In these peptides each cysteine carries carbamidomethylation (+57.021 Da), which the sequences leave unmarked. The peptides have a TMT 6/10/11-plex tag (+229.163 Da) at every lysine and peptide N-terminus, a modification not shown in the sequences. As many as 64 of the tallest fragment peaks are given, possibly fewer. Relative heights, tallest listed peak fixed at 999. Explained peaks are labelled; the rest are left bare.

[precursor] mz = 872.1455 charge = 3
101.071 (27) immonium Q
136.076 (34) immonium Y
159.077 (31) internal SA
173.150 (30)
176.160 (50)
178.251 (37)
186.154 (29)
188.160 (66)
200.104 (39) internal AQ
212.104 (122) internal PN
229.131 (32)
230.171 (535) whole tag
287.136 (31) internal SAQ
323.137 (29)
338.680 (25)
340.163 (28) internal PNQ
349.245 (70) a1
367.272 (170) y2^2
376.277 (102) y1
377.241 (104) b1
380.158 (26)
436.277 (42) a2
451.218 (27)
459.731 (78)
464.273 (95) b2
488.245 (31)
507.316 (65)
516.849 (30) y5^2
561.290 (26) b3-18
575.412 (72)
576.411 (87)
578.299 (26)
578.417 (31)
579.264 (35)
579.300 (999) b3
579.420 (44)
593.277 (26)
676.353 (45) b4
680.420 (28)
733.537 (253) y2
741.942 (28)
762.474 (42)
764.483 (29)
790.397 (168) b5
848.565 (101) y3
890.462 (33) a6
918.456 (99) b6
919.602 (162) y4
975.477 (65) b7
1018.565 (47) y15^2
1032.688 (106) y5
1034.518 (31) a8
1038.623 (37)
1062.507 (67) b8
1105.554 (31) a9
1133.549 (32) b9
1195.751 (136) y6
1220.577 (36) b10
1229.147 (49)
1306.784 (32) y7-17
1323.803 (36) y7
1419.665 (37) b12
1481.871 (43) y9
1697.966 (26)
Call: FSDPNQGSASAQYIADKK - near certain, 99%
Elemental formula: C107[13C]12H187N26[15N]3O36
Backbone bonds with an ion: 17 of 17
Source protein: Extracellular ligand-binding receptor (Dhaf_4926, B8G0I4)
Protein positions: 159-176
Organism: Desulfitobacterium hafniense
Observed mass: 2613.415 Da
Peptide ends: one end was not made by the enzyme

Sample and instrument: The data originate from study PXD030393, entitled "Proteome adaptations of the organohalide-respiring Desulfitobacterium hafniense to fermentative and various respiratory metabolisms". The sample originates from Desulfitobacterium hafniense DCB-2. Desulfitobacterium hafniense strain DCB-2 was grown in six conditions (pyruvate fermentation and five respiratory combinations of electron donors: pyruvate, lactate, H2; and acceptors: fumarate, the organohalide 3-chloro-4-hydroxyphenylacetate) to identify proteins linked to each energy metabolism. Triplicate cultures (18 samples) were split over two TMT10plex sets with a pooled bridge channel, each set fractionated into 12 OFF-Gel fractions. Sample details: strain: DCB-2; material: cells; extract: OFF-Gel peptide fraction; fraction: 06. Cleaved with trypsin. The fragmentation method was HCD, and the measurements were made on Orbitrap Fusion Lumos.